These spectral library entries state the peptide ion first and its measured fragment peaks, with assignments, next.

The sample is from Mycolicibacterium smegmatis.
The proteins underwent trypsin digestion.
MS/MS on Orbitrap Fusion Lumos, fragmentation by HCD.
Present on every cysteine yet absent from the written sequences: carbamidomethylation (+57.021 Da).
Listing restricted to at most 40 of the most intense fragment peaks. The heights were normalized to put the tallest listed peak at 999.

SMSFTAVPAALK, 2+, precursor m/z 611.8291
120.080 218 F immonium
129.102 370 y1-H2O
136.075 379
143.081 470 internal AA
185.164 341
191.084 595 a2
201.122 138
207.112 227
213.159 158
219.079 360 b2
240.133 128 internal PAA
288.100 242 b3-H2O
306.110 186 b3
338.182 84
353.217 103 internal PAAL
435.166 113 b4-H2O
435.270 110
485.249 149
493.784 214 y10-H2O++
499.322 999 y5
550.297 98
581.801 129
582.304 132
598.389 178 y6
599.339 113
607.216 122
669.426 315 y7
681.859 176
682.362 201
694.348 149
727.395 153
758.392 125
770.474 463 y8
795.912 164
800.974 93
838.384 82
917.542 123 y9
919.423 109
1004.575 268 y10
1009.494 214
Match confidence: 99%

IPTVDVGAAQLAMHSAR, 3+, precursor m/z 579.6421
147.112 133
166.061 222
173.128 999
183.148 60 a2
199.107 166
201.122 239
209.139 133
211.143 80 b2
220.107 199
237.134 522
302.015 52
316.149 58 internal TVD
333.188 82 y3
393.207 66 y7++
413.202 155 internal PTVD
437.249 109
470.245 201 y4
476.001 70
541.946 320 y16+++
556.783 195 y11++
601.285 278 y5
606.315 118 y12++
663.832 117 y13++
664.333 118 y13++ M+1
672.322 393 y6
713.364 137 y14++
763.890 139 y15++
764.389 142 y15++ M+1
785.405 241 y7
908.423 63
913.471 83 y8
917.414 69
984.503 109 y9
1112.558 153 y11
1458.196 60
1497.069 73
Match confidence: 99%

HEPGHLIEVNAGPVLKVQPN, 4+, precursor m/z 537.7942
157.662 55
169.133 142
173.128 194
175.118 75
178.224 76
187.143 748
201.122 256
215.138 440
226.117 216 internal AGP
230.113 416 y2
267.108 172 b2
290.144 67
300.061 74
303.176 84
314.206 162
336.166 159 b6++
358.171 73 y3
392.707 165 b7++
414.233 92
442.233 68
447.772 160 y8++
457.228 537 b8++
495.987 63
506.762 259 b9++
548.301 306
563.783 622 b10++
619.298 146 b12-NH3++
627.813 320 b12++
661.312 249
698.417 216 y6
727.406 90
760.380 552
775.428 280
784.406 113 b7
848.386 382
859.448 999
874.490 180
976.450 82
989.513 86
1492.286 70
Match confidence: 99%

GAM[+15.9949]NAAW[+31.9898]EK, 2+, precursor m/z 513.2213
101.071 232 a2
129.065 239 b2
129.102 404 y1-H2O
147.112 366 y1
175.118 343
178.210 322
212.102 157 b3-CH4SO
258.144 169 y2-H2O
262.084 237 internal M[+15.9949]N
268.246 130
276.100 212 b3
276.155 181 y2
317.658 119
333.123 137 internal AM[+15.9949]N
359.161 146
373.116 171 b4-NH3
380.156 205
390.225 152
408.679 321
417.191 299 y7-CH4SO++
449.190 267 y7++
456.706 264
481.222 334 prec-CH4SO++
494.224 363 y3
507.275 200
565.259 999 y4
603.772 159
607.213 156
636.297 553 y5
660.321 264
712.314 216
750.338 816 y6
757.379 215
775.349 227
963.607 142
Match confidence: 90%